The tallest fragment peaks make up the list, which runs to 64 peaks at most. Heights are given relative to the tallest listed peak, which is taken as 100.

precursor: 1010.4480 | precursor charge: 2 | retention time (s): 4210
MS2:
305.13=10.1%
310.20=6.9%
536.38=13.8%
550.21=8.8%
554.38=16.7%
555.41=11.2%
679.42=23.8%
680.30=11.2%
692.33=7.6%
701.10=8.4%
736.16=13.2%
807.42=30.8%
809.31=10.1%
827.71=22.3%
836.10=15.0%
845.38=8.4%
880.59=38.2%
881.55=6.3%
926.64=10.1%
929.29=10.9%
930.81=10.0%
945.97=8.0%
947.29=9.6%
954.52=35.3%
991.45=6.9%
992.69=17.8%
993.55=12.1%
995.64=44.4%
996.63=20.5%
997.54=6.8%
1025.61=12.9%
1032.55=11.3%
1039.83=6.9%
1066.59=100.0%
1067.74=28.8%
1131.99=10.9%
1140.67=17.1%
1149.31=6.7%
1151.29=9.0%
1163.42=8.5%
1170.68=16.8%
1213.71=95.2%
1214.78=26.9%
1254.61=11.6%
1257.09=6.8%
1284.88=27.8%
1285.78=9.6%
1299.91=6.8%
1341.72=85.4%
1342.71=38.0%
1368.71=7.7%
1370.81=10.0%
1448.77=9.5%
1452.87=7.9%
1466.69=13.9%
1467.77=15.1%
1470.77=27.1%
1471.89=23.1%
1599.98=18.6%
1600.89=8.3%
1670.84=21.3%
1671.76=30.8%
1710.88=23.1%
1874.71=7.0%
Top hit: WYAEEGAFADNLVEDYK (0.99)
PTMs: none
Molecular formula: C93H126N20O31
Calculated monoisotopic mass: 2018.8898 Da
Error: -4.1 ppm
Matched intensity: 74%
Backbone bonds with an ion: 12 of 16
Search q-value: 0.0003
Source protein: Small ribosomal subunit protein uS3 (rpsC, A0A1M5ZS69)
Position in protein: 22-38
Species: Butyrivibrio fibrisolvens
Stretches of unproven order: W1-Y2, L12-V13, E14-D15, Y16-K17
Annotated peaks: 310.20 [y2+] | 536.38 [y4-H2O+] | 554.38 [y4+] | 679.42 [b5+] | 680.30 [b5+ 13C] | 736.16 [y13++] | 807.42 [b7+] | 836.10 [y15++] | 880.59 [y7+] | 881.55 [y7+ 13C] | 954.52 [b8+] | 995.64 [y8+] | 996.63 [y8+ 13C] | 1025.61 [b9+] | 1066.59 [y9+] | 1067.74 [y9+ 13C] | 1140.67 [b10+] | 1213.71 [y10+] | 1214.78 [y10+ 13C] | 1254.61 [b11+] | 1284.88 [y11+] | 1285.78 [y11+ 13C] | 1341.72 [y12+] | 1342.71 [y12+ 13C] | 1448.77 [b13-H2O+] | 1452.87 [y13-H2O+] | 1466.69 [b13+] | 1467.77 [b13+ 13C] | 1470.77 [y13+] | 1471.89 [y13+ 13C] | 1599.98 [y14+] | 1600.89 [y14+ 13C] | 1670.84 [y15+] | 1710.88 [b15+]

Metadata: Protease for the digest: trypsin. Fragmentation method: CID. Low-resolution MS/MS; allow 0.5 m/z on fragment masses.